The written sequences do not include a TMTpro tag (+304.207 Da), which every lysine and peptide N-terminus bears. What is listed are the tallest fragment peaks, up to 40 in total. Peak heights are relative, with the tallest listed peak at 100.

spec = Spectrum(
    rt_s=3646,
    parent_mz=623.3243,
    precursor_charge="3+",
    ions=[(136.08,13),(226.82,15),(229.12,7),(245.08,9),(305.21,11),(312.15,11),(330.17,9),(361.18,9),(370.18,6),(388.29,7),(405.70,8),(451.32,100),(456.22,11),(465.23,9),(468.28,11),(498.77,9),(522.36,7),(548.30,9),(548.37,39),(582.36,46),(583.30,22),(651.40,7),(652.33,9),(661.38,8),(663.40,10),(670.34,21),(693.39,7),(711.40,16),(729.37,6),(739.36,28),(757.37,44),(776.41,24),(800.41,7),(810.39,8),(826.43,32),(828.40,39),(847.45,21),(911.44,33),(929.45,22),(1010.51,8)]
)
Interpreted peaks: 451.32: y1, 582.36: y2, 757.37: b4, 828.40: b5, 911.44: b6-H2O, 826.43: y4, 739.36: b4-H2O, 929.45: b6, 583.30: b2, 670.34: b3, 711.40: y3, 136.08: Y immonium, 468.28: b1, 312.15: internal TLD-H2O, 305.21: intact tag, 652.33: b3-H2O, 245.08: internal DE, 330.17: internal TLD, 810.39: b5-H2O, 229.12: internal LD, 800.41: a5, 693.39: y3-H2O, 729.37: a4
Top hit: YDSSATLDEMK, probability 99%
Modifications: only the fixed ones
Precursor error: -1.0 ppm
Matched intensity: 71%
Backbone bonds with an ion: 10 of 10
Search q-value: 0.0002
Measured neutral mass: 1866.951 Da
Residues the ladder does not order: none
Likely interfering peptide: EGGIDAYPVDPK/3 at m/z 623.68, with 548.30: b3, 548.37: y2, 661.38: b4, 663.40: y3, 776.41: b5, 847.45: b6, 1010.51: b7

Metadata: Protein cleavage by trypsin. For these measurements the instrument was Orbitrap Fusion Lumos.